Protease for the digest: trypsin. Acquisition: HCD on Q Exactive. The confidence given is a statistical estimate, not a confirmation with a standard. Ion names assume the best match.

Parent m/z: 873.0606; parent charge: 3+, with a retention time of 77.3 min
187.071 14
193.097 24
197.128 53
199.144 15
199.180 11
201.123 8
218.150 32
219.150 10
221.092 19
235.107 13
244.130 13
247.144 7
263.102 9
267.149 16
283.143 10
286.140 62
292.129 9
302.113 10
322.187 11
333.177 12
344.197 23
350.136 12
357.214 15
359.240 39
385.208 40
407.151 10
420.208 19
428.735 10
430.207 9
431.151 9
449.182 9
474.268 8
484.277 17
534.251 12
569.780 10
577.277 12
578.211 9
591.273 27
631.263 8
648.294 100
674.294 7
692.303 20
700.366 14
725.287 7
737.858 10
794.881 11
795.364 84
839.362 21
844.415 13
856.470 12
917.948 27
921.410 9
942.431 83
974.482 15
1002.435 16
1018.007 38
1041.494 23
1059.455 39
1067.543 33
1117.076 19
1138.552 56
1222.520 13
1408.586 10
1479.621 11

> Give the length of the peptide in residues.
Residue count: 23.

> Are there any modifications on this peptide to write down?
No reportable modification.

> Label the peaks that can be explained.
218.150 (y2), 333.177 (y3), 420.208 (y4), 534.251 (y5), 591.273 (y6), 648.294 (y7), 795.364 (y8), 942.431 (y9), 1041.494 (y10), 1138.552 (y11), 569.780 (y11²⁺), 244.130 (b2), 430.207 (b3), 577.277 (b4), 692.303 (b5), 1002.435 (b7), 1059.455 (b8), 1222.520 (b9), 1408.586 (b11), 1479.621 (b12), 201.123 (y2-NH3), 631.263 (y7-NH3), 674.294 (b5-H2O), 187.071 (internal AD), 193.097 (internal YG-CO), 197.128 (internal PV), 219.150 (internal VF-CO), 221.092 (internal YG), 235.107 (internal YA), 247.144 (internal VF), 263.102 (internal FD), 292.129 (internal GYA), 302.113 (internal DW), 344.197 (internal PVF), 350.136 (internal YAD), 449.182 (internal DWF)

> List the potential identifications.
KDWFDFYGYADAPVFFGGNSDAK [high]